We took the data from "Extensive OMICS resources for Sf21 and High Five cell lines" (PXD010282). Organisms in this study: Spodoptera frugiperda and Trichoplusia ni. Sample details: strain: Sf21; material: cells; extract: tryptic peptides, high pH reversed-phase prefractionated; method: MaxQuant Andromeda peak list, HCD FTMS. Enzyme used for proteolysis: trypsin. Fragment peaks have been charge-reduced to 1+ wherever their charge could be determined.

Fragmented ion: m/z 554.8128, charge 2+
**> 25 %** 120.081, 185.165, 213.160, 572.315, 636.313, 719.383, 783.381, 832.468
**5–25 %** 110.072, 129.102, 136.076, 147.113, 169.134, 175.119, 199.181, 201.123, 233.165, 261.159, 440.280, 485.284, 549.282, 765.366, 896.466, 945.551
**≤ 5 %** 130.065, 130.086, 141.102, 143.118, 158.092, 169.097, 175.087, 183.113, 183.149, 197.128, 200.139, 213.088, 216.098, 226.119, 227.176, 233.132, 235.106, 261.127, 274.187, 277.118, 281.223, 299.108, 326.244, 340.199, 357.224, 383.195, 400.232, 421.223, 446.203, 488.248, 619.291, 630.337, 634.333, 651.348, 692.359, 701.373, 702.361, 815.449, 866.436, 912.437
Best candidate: VLIFSQM[+15.9949]VR
Conf.: secure, 99%
Alternative assignments: none in contention
Modified residues: oxidation on M7; Theoretical neutral mass: 1107.6111 Da; Precursor error: -0.0 ppm; Share of listed intensity explained: 81%; Backbone bonds with an ion: 7 of 8; Stretches of unproven order: V1-L2
Fragment ions:
immonium F 120.081
y1-17 158.092
y1 175.119
a2 185.165
internal-LI-28 199.181
b2 213.160
internal-SQ 216.098
internal-LI 227.176
internal-IF-28 233.165
internal-FS 235.106
internal-IF 261.159
y2 274.187
b3 326.244
y3-64 357.224
y3 421.223
y4-64 485.284
y4 549.282
y5-64 572.315
y5-17 619.291
y5 636.313
y6-64 719.383
y6-18 765.366
y6 783.381
y7-64 832.468
y7 896.466
y8-64 945.551